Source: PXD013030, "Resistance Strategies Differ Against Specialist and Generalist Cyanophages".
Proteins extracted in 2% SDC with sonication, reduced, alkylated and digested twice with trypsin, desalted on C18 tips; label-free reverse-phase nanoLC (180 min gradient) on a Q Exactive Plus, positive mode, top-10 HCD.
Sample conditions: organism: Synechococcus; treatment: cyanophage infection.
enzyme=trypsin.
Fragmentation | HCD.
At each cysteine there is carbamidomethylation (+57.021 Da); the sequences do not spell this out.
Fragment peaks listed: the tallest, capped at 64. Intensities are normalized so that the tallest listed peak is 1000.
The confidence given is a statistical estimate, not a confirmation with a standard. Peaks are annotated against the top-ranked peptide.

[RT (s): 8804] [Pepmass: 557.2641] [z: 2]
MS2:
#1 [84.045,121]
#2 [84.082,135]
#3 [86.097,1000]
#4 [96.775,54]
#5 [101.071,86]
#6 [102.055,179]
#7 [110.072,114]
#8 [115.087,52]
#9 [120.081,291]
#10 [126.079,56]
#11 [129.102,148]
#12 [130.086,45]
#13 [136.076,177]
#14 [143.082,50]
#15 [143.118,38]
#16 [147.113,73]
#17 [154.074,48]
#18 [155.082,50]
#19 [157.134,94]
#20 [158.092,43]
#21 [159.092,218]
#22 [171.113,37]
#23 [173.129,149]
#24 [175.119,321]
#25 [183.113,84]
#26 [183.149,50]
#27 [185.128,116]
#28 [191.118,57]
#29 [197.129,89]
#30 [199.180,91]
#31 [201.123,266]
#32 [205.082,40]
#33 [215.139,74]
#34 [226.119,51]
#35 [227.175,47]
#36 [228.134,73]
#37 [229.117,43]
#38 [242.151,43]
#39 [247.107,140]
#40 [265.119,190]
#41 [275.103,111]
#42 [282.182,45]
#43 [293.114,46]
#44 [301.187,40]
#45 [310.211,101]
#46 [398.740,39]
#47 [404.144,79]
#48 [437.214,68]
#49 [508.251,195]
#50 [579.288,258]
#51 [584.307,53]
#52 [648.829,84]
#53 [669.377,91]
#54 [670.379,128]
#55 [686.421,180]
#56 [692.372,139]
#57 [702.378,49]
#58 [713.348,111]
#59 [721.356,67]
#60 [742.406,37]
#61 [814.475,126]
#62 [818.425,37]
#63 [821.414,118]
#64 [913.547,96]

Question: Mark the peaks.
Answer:
175.119	y1
437.214	y3
508.251	y4
579.288	y5
692.372	y6
821.414	y7
293.114	b2
158.092	y1-NH3
275.103	b2-H2O
404.144	b3-H2O
102.055	a1
265.119	a2
115.087	int. AA-CO
143.082	int. AA
157.134	int. LA-CO
185.128	int. LA
84.045	E-H2O immonium
86.097	L/I immonium
120.081	F immonium
136.076	Y immonium

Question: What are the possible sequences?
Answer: EYELAAFDR
ID confidence: 99%
Other possibilities: none found

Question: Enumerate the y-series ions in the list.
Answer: y1, y3, y4, y5, y6 and y7.

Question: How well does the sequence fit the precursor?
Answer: A theoretical m/z of 557.2642 puts the error at -0.2 ppm.